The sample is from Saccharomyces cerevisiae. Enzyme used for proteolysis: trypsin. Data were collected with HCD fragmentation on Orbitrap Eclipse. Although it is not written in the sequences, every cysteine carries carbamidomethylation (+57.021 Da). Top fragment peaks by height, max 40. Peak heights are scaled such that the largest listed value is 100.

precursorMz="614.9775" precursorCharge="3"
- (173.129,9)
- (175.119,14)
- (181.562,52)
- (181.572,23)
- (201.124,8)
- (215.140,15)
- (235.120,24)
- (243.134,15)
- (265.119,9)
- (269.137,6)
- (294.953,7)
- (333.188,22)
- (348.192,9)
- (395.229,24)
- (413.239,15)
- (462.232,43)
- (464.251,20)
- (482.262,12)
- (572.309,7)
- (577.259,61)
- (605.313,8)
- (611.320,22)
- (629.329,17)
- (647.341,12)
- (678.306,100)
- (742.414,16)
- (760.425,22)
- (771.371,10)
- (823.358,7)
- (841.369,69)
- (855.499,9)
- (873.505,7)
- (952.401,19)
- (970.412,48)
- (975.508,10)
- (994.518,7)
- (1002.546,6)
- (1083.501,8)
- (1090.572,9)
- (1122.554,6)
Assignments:
  175.119 y1+ +R
  333.188 y3+ +TG
  462.232 y4+ +E
  577.259 y5+ +D
  678.306 y6+ +T
  841.369 y7+ +Y
  970.412 y8+ +E
  1083.501 y9+ +L
  243.134 b2+ +EL
  413.239 b3+ +K[Acetyl]
  647.341 b5+ +SF
  760.425 b6+ +L
  873.505 b7+ +L
  1002.546 b8+ +E
  823.358 y7-H2O+
  952.401 y8-H2O+
  395.229 b3-H2O+
  482.262 b4-H2O+
  629.329 b5-H2O+
  742.414 b6-H2O+
  855.499 b7-H2O+
  215.140 a2+
  265.119 int YT
  348.192 int SFL
Plausible peptides:
#1 ELK[Acetyl]SFLLEYTDETGR 0.99
Modifications: acetylation on K3 | Elemental formula: C82H127N19O29 | Theoretical neutral mass: 1841.9047 Da | Mass error: +3.2 ppm | Share of listed intensity explained: 72% | Bonds covered: 11 of 14 | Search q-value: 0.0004 | Order not shown by the fragments: E1-L2, S4-F5, T13-G14